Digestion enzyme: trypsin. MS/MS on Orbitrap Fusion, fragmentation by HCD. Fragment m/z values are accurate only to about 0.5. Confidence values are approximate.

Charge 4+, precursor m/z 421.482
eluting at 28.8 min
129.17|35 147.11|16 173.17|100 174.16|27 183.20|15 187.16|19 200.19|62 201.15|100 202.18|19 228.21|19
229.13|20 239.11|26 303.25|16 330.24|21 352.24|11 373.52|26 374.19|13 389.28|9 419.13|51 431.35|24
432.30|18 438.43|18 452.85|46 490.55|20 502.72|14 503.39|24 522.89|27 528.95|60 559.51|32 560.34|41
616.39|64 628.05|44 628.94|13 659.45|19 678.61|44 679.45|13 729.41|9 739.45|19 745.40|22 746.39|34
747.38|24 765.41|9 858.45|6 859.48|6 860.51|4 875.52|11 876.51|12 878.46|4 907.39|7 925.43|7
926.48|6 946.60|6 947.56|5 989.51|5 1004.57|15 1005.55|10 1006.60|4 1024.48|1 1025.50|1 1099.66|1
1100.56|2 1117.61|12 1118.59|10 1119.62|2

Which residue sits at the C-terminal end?
K, that is, lysine.

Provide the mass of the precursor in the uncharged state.
1681.899 Da; that is (m/z − 1.00728) times 4.

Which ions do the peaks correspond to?
147.11 y1 +K, 303.25 y2 +R, 431.35 y3 +K, 560.34 y4 +E, 659.45 y5 +V, 330.24 y5^2, 875.52 y7 +SE, 438.43 y7^2, 1004.57 y8 +E, 502.72 y8^2, 1117.61 y9 +L, 559.51 y9^2, 373.52 y9^3, 628.05 y10^2 +H, 419.13 y10^3, 678.61 y11^2 +T, 452.85 y11^3, 490.55 y12^3 +L, 528.95 y13^3 +D, 1024.48 b9, 129.17 y1-H2O, 858.45 y7-NH3, 187.16 a2, 1005.55 y8 isotope, 1118.59 y9 isotope

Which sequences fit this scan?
{"VDLTHLESEVEKRK": "98%"}

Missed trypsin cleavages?
The enzyme failed to cut after K12 and R13, giving a count of 2.

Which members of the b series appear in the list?
b9.

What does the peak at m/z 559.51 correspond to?
m/z 559.51 is assigned as y9^2, that is, the last 9 residues (LESEVEKRK), charge 2+.

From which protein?
Cyclin-L2 (Ccnl2, Q9JJA7), residues 287 to 300.